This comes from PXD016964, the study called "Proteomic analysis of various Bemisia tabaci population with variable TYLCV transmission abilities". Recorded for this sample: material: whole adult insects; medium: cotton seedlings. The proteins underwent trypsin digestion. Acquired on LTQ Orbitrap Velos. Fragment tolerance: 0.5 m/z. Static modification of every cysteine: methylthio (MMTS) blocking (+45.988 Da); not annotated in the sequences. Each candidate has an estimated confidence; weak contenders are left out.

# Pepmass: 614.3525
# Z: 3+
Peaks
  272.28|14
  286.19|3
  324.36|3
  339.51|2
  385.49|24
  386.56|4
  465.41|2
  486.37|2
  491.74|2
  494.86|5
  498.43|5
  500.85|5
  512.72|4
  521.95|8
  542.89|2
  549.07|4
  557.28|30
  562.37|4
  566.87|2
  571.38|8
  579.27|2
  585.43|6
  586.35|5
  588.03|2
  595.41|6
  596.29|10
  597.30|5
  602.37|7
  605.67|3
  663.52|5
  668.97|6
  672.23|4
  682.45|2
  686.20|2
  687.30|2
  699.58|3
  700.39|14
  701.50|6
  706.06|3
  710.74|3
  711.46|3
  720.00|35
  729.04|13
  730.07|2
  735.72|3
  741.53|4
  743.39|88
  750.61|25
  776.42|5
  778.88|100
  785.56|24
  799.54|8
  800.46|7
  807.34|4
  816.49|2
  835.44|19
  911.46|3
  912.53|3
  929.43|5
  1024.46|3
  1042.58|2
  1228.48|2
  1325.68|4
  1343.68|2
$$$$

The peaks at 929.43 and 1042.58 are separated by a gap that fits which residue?
A gap of 113.15 fits leucine or isoleucine (L/I), residue mass 113.08.

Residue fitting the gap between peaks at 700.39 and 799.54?
Here the gap is 99.15, a match for valine (V) with its residue mass of 99.07.

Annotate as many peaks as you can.
mz,ion
272.28,y(2) +PR
385.49,y(3) +L
498.43,y(4) +L
585.43,y(5) +S
700.39,y(6) +D
799.54,y(7) +V
750.61,y(13)²⁺
816.49,b(7)
929.43,b(8) +I
465.41,b(8)²⁺
1042.58,b(9) +L
521.95,b(9)²⁺
571.38,b(10)²⁺ +V
1343.68,b(12) +DS
729.04,b(13)²⁺ +L
785.56,b(14)²⁺ +L
682.45,y(6)-H2O
741.53,y(13)-H2O²⁺
562.37,b(10)-H2O²⁺
663.52,b(12)-H2O²⁺
720.00,b(13)-H2O²⁺
386.56,y(3) iso1
701.50,y(6) iso1

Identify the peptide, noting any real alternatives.
1. EVLPETFILVDSLLPR (confidence 0.99)

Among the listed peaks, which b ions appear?
b7, b8, b9, b10, b12, b13 and b14.

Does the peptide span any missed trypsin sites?
There are none.

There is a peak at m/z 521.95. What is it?
The annotation at m/z 521.95 is b(9)²⁺, which stands for the first 9 residues (EVLPETFIL), charge 2+.